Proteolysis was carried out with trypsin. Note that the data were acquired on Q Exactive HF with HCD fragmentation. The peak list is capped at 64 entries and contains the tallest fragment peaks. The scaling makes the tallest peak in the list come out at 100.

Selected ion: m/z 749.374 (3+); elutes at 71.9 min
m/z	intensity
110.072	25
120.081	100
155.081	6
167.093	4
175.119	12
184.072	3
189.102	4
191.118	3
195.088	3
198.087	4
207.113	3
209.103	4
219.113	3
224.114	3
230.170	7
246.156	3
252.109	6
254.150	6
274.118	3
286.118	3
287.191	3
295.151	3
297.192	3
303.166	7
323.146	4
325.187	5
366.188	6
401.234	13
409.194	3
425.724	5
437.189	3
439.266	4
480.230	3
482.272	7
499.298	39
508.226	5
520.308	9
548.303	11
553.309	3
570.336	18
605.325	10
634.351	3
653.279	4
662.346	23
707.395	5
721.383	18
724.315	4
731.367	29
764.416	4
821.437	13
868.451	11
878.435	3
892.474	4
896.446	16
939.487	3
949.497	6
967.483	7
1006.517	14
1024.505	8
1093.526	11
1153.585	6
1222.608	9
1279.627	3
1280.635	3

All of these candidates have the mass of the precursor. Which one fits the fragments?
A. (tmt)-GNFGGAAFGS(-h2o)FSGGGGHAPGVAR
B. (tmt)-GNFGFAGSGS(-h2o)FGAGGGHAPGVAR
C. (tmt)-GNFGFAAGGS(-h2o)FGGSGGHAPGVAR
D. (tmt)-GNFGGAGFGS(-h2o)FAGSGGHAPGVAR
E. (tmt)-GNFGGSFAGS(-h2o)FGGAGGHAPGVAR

E, sequence (tmt)-GNFGGSFAGS(-h2o)FGGAGGHAPGVAR. Tally of matched b and y ions: 12 for A, 19 for B, 11 for C, 12 for D and 22 for E.

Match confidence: 0.90
Identified fragments:
  175.119 y1
  246.156 y2
  499.298 y5
  570.336 y6
  707.395 y7
  764.416 y8
  821.437 y9
  892.474 y10
  949.497 y11
  1006.517 y12
  1153.585 y13
  1222.608 y14
  1279.627 y15
  287.191 b1
  401.234 b2
  548.303 b3
  605.325 b4
  662.346 b5
  896.446 b7
  967.483 b8
  1024.505 b9
  1093.526 b10
  482.272 y5-NH3
  553.309 y6-NH3
  731.367 b6-H2O
  878.435 b7-H2O
  520.308 a3
  634.351 a5
  868.451 a7
  939.487 a8
  155.081 PG internal
  167.093 GH-CO internal
  191.118 FA-CO internal
  195.088 GH internal
  198.087 AGS(-h2o) internal
  209.103 HA internal
  219.113 FA internal
  252.109 GGH internal
  254.150 PGV internal
  274.118 GS(-h2o)F internal
  323.146 AGGH internal
  325.187 APGV internal
  110.072 H immonium
  120.081 F immonium
  230.170 intact tag
  1280.635 y15+i